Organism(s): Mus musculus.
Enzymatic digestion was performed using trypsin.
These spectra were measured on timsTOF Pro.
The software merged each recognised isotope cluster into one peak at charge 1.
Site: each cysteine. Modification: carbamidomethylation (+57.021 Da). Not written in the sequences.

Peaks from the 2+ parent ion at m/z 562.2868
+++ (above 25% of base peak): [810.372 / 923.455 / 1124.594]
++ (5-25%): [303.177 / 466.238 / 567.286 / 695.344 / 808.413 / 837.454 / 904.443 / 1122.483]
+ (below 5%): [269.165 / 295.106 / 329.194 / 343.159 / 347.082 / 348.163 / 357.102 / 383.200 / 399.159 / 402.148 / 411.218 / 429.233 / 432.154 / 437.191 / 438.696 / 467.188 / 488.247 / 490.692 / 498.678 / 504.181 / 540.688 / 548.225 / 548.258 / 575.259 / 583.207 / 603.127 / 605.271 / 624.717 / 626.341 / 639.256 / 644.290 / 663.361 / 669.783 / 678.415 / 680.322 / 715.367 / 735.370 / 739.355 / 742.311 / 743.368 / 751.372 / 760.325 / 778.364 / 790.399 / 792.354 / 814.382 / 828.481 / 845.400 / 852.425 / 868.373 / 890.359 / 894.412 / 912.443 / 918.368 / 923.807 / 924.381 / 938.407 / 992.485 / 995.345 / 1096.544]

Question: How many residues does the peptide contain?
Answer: 9 residues long.

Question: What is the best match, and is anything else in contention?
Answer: TVIDQTYQR (99%)

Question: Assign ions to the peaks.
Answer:
303.177  y2
411.218  b4-H2O
429.233  b4
466.238  y3
567.286  y4
695.344  y5
792.354  y6-H2O
810.372  y6
923.455  y7

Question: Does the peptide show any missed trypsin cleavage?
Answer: None were missed.

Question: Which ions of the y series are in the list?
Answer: y2, y3, y4, y5, y6 and y7.

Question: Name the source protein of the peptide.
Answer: Fibrous sheath-interacting protein 2 (Fsip2, A2ARZ3), residues 604 to 612.